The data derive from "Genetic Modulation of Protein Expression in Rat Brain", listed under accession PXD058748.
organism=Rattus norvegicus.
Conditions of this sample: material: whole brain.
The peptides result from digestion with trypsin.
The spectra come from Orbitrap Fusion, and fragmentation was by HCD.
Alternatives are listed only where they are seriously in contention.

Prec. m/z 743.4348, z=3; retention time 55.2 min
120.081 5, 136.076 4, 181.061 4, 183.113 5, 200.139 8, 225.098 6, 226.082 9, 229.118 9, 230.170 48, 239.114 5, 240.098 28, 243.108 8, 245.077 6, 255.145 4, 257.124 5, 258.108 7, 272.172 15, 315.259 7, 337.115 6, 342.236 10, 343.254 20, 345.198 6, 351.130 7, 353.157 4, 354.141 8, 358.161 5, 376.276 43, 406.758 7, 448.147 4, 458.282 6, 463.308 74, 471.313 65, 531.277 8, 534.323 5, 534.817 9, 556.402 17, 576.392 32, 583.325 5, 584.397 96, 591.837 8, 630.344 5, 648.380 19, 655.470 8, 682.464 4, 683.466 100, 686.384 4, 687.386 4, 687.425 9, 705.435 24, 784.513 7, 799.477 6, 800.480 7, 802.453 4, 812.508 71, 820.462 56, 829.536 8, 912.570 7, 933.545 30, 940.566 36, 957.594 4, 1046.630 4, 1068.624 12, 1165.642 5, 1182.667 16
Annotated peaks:
- internal-VE, 229.12
- intact tag, 230.17
- internal-EQ-H2O, 240.10
- internal-QN, 243.11
- internal-DE, 245.08
- internal-QQ, 257.12
- internal-EQ, 258.11
- a1, 315.26
- b1, 343.25
- internal-IDE, 358.16
- y1, 376.28
- y2, 463.31
- b2, 471.31
- a3, 556.40
- y3, 576.39
- b3, 584.40
- a4, 655.47
- b4, 683.47
- y4-H2O, 687.43
- y4, 705.44
- a5, 784.51
- y5-H2O, 802.45
- b5, 812.51
- y5, 820.46
- a6, 912.57
- y6, 933.55
- b6, 940.57
- y7, 1046.63
- b7, 1068.62
- b8-NH3, 1165.64
- b8, 1182.67
Assignment: (+229.16)-LQIVEQQNLIDELSK(+229.16)
P(correct): 0.99
Chemical formula: C93[13C]8H172N22[15N]2O31
Monoisotopic mass: 2227.2829 Da
Bonds covered: 14 of 14
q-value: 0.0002
Precursor neutral mass: 2227.283 Da